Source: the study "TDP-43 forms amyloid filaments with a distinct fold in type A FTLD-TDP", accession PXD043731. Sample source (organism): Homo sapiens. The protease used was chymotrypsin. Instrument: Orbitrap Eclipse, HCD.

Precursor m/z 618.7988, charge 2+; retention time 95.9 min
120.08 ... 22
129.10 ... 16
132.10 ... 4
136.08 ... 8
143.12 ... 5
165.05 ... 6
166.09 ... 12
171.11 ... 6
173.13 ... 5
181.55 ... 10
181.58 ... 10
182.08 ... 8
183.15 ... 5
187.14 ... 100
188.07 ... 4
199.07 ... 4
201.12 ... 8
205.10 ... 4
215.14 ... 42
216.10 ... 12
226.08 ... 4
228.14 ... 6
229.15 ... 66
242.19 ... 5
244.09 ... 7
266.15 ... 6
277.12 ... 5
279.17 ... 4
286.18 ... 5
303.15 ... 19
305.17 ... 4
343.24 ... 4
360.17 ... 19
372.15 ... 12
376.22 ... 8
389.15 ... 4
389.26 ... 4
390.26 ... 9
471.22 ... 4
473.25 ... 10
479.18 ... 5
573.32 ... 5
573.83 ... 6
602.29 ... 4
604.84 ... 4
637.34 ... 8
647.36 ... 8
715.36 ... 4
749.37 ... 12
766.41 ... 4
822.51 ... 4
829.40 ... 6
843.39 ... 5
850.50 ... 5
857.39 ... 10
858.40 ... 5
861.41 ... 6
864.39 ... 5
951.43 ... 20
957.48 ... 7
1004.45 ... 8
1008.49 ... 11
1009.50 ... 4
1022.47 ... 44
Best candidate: TLASDFEIGHF
Confidence: high, 99%
PTMs: none
Formula: C57H81N13O18
Calculated monoisotopic mass: 1235.5823 Da
Share of listed intensity explained: 49%
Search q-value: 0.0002
Taxon: Homo sapiens
Precursor neutral mass: 1235.583 Da
Fragment annotation:
166.09 y1+ +F
303.15 y2+ +H
360.17 y3+ +G
473.25 y4+ +I
602.29 y5+ +E
749.37 y6+ +F
864.39 y7+ +D
951.43 y8+ +S
1022.47 y9+ +A
215.14 b2+ +TL
286.18 b3+ +A
1004.45 y9-H2O+
187.14 a2+
143.12 IG-CO internal
171.11 IG internal
277.12 FE internal
479.18 SDFE internal
120.08 imm. F
Probable second peptide in the scan: NEQVDKFFPL, 2+, precursor 618.82. Ions: y1+ 132.10, y2+ 229.15, b3+ 372.15, y3+ 376.22, b4+ 471.22, y6+ 766.41, b8+ 1008.49